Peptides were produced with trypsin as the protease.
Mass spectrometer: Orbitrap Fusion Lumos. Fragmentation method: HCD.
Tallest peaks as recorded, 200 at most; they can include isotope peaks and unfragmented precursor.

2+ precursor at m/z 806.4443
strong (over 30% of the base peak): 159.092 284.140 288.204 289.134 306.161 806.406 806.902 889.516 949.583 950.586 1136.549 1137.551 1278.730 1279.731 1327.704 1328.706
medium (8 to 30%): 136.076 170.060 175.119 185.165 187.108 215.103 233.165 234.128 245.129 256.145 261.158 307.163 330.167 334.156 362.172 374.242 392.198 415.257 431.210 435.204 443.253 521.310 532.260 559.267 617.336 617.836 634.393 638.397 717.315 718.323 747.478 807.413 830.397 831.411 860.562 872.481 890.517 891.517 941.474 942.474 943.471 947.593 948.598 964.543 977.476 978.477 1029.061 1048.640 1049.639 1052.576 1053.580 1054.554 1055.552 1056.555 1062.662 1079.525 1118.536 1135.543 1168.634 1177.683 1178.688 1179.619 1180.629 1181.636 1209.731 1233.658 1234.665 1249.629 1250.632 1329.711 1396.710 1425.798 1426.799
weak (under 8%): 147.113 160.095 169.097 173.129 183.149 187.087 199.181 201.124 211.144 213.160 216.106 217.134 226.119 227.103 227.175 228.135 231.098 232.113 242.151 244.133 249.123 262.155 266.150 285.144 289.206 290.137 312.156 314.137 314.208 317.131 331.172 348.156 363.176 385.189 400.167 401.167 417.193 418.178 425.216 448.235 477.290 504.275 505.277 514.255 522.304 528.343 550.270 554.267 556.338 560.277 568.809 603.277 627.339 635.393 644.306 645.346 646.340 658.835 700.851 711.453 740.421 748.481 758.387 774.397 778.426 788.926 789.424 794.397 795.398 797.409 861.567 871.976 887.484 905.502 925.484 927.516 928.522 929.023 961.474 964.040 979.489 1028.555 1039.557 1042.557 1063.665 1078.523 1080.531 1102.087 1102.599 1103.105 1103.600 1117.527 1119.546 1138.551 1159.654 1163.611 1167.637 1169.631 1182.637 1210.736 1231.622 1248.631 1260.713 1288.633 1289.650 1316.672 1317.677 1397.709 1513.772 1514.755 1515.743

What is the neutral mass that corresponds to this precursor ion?
Mass (neutral) 1610.874 Da, computed as (m/z − 1.00728) × 2.

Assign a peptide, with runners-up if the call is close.
WFTETSIILFLNK (confident, 99%)

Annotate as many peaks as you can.
306.161 -> a2, 1278.730 -> y11, 159.092 -> imm W, 1279.731 -> y11 13C, 1048.640 -> y9, 334.156 -> b2, 521.310 -> y4, 634.393 -> y5, 374.242 -> y3, 261.158 -> y2, 1177.683 -> y10, 947.593 -> y8, 747.478 -> y6, 1425.798 -> y12, 1178.688 -> y10 13C, 860.562 -> y7, 1426.799 -> y12 13C, 948.598 -> y8 13C, 1049.639 -> y9 13C, 415.257 -> int(TSII), 435.204 -> b3, 307.163 -> a2 13C, 748.481 -> y6 13C, 147.113 -> y1, 1260.713 -> y11-H2O, 635.393 -> y5 13C, 314.208 -> int(SII), 417.193 -> b3-H2O, 160.095 -> imm W 13C, 861.567 -> y7 13C

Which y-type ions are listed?
y1, y2, y3, y4, y5, y6, y7, y8, y9, y10, y11 and y12.

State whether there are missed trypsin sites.
There are none.

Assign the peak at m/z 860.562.
m/z 860.562 is due to y7, that is, the last 7 residues (IILFLNK), charge 1+.